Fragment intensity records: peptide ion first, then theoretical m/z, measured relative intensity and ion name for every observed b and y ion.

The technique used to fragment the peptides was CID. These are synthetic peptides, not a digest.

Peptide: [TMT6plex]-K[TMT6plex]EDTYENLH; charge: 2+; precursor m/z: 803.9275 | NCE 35
383.204|2 y3;466.776|2 b4^2;512.246|2 y4
548.308|3 b5^2;587.428|5 b1;612.829|14 b6^2
669.851|100 b7^2;675.310|5 y5;716.471|7 b2
726.393|100 b8^2;776.357|18 y6;831.498|26 b3
891.384|3 y7;932.545|2 b4;1020.427|1 y8
1095.609|4 b5;1224.651|7 b6;1338.694|7 b7
1451.778|21 b8

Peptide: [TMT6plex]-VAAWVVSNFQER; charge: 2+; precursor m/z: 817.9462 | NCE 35
304.162|2 y2;329.239|44 b1;400.276|53 b2
432.220|3 y3;471.313|67 b3;579.289|10 y4
657.392|69 b4;693.331|15 y5;756.461|89 b5
780.363|53 y6;855.529|54 b6;879.432|72 y7
942.561|16 b7;978.500|76 y8;1056.604|11 b8
1164.580|78 y9;1203.672|11 b9;1235.617|52 y10
1306.654|100 y11;1331.731|7 b10;1460.774|17 b11

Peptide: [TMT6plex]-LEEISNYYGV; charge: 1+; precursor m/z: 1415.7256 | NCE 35
472.297|20 b2;601.339|66 b3;714.424|50 b4
801.456|29 b5;915.498|59 b6;1073.479|1 y9
1078.562|100 b7;1241.625|44 b8;1298.647|9 b9

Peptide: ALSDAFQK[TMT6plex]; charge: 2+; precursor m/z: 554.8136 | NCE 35
185.128|3 b2;272.160|5 b3;361.724|4 y4^2
376.276|100 y1;387.187|8 b4;419.237|3 y5^2
458.225|31 b5;462.753|50 y6^2;504.334|98 y2
519.295|8 y7^2;605.293|38 b6;651.403|71 y3
722.440|22 y4;733.352|27 b7;837.467|11 y5
924.499|11 y6

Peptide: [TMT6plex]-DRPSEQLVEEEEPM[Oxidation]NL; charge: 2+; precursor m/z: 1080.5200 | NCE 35
345.197|11 b1;490.233|39 y4;501.298|6 b2
642.343|8 b9^2;706.865|11 b10^2;771.386|22 b11^2
814.426|11 b5;835.907|64 b12^2;884.434|22 b13^2
942.484|14 b6;957.951|11 b14^2;1006.403|17 y8
1014.973|75 b15^2;1055.568|17 b7;1154.637|42 b8
1283.679|36 b9;1412.722|22 b10;1541.765|28 b11
1659.742|3 y14;1670.807|100 b12;1815.843|14 y15

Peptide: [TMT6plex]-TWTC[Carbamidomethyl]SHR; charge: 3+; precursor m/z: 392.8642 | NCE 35
156.593|5 y2^2;175.119|30 y1;200.109|9 y3^2
280.124|36 y4^2;312.178|34 y2;330.648|20 y5^2
331.218|22 b1;399.210|99 y3;423.687|2 y6^2
501.737|12 b6^2;517.297|54 b2;559.241|100 y4
618.345|43 b3;660.288|9 y5;778.376|5 b4
865.408|3 b5

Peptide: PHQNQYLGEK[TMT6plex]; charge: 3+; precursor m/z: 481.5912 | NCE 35
235.119|1 b2;253.163|2 y2^2;281.674|7 y3^2
303.143|2 b5^2;338.216|12 y4^2;363.178|2 b3
376.276|43 y1;384.675|22 b6^2;419.747|10 y5^2
441.217|91 b7^2;469.728|31 b8^2;477.220|2 b4
505.318|21 y2;534.249|33 b9^2;540.798|4 y7^2
562.340|100 y3;604.827|4 y8^2;605.279|8 b5
675.424|12 y4;768.342|18 b6;881.426|6 b7
938.448|2 b8

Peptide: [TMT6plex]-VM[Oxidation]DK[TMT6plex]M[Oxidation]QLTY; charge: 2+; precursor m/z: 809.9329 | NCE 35
283.129|1 y2;329.239|15 b1;474.783|17 b4^2
476.274|7 b2;524.271|2 y4;548.301|7 b5^2
572.299|2 y7^2;591.301|100 b3;612.330|34 b6^2
645.817|2 y8^2;668.872|93 b7^2;671.307|2 y5
719.396|52 b8^2;948.559|6 b4;1028.565|91 y6
1095.594|5 b5;1143.592|6 y7;1223.653|1 b6
1290.627|11 y8;1336.737|2 b7

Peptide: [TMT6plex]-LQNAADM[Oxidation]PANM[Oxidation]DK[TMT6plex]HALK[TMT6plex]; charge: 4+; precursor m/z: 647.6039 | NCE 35
349.232|6 y4^2;352.243|24 y5^3;376.276|12 y1
471.313|6 b2;489.360|29 y2;527.860|12 y5^2
533.641|65 y10^3;560.397|18 y3;582.653|47 y11^3
585.356|35 b3;620.995|12 y12^3;656.393|24 b4
658.892|6 y7^2;676.673|18 b14^3;697.456|6 y4
700.352|29 b15^3;715.913|35 y8^2;727.430|18 b5
738.047|12 b16^3;751.432|12 y9^2;799.958|100 y10^2
842.457|47 b6;930.989|6 y12^2;945.976|6 b13^2
989.492|18 b7

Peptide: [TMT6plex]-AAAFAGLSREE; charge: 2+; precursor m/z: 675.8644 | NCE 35
277.103|1 y2;301.207|45 b1;345.674|7 y6^2
372.244|53 b2;433.204|6 y3;443.282|62 b3
490.246|2 y9^2;520.236|15 y4;525.764|3 y10^2
537.817|100 b9^2;590.350|61 b4;602.338|80 b10^2
633.320|14 y5;661.387|54 b5;690.342|31 y6
718.409|84 b6;761.379|43 y7;831.493|54 b7
908.447|49 y8;918.525|26 b8;979.484|43 y9
1050.521|58 y10

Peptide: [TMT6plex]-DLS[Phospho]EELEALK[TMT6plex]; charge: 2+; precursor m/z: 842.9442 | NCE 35
345.197|17 b1;376.276|69 y1;401.765|6 y5^2
458.281|17 b2;489.360|22 y2;530.808|14 y7^2
560.397|33 y3;614.307|14 y8^2;625.280|8 b3
670.849|30 y9^2;689.440|38 y4;754.322|34 b4
802.524|100 y5;883.365|10 b5;931.566|19 y6
996.449|19 b6;1060.609|26 y7;1125.491|18 b7
1196.529|14 b8;1227.607|6 y8;1309.613|21 b9
1340.691|9 y9

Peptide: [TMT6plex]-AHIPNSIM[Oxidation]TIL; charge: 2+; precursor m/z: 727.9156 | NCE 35
438.266|12 b2;481.785|5 b7^2;493.269|5 y4
551.350|65 b3;555.302|58 b8^2;606.353|90 y5
648.403|62 b4;662.368|100 b10^2;762.446|5 b5
849.478|2 b6;904.481|38 y8;962.562|27 b7
1017.565|2 y9;1109.598|5 b8